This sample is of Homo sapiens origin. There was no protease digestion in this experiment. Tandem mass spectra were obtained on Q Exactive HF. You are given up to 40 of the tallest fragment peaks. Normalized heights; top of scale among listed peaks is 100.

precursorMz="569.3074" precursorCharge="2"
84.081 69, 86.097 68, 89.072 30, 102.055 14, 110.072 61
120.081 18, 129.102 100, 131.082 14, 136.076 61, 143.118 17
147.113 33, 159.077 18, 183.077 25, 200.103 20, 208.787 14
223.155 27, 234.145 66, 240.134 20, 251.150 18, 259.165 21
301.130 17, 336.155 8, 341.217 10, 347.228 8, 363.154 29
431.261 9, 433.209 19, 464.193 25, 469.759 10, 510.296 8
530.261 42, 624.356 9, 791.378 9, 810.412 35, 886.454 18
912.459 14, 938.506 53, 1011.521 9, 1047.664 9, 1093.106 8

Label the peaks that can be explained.
y1 +K: 147.113
y2 +S: 234.145
y3 +I: 347.228
y4 +Y: 510.296
y6 +NW: 810.412
y7 +K: 938.506
y7(2+): 469.759
b2 +AQ: 200.103
b6: 791.378
y1-H2O: 129.102
b2-NH3: 183.077
b7-H2O: 886.454
internal NWY: 464.193
imm K-NH3: 84.081
imm L/I: 86.097
imm Y: 136.076

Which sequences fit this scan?
AQKNWYISK, 99%